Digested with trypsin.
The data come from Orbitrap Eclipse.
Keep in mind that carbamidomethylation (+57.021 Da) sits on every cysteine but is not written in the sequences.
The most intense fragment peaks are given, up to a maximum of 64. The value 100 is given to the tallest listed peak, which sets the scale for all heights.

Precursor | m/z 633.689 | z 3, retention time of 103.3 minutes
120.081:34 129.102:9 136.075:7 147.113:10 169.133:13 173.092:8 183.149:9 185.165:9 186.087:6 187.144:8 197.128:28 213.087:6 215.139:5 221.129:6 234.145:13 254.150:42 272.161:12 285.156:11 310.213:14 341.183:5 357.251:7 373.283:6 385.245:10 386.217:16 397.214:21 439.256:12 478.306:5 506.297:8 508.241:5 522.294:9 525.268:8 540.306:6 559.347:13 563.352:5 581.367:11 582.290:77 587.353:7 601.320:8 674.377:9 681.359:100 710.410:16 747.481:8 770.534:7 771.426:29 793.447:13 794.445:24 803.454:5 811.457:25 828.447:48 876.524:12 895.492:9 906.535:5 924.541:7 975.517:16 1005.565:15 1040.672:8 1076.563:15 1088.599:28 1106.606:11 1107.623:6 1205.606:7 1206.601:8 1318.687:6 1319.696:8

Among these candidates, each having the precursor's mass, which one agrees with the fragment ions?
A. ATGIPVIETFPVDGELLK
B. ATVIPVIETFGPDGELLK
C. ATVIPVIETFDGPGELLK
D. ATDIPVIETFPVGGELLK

B; ATVIPVIETFGPDGELLK. Compare the matched b and y ions: 6 for A, 17 for B, 14 for C and 6 for D.

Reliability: 99%
Peak labels:
- y1, 147.113
- y3, 373.283
- y3^2, 187.144
- y5, 559.347
- y6, 674.377
- y7, 771.426
- y7^2, 386.217
- y8, 828.447
- y9, 975.517
- y10, 1076.563
- y11, 1205.606
- y12, 1318.687
- b2, 173.092
- b3, 272.161
- b4, 385.245
- b6, 581.367
- b9, 924.541
- y1-H2O, 129.102
- b3-H2O, 254.150
- b6-H2O, 563.352
- b9-H2O, 906.535
- a4, 357.251
- int(VIP), 310.213
- int(PVIE), 439.256
- int(PVIET), 540.306
- Imm-F, 120.081
- y11+i, 1206.601
- y12+i, 1319.696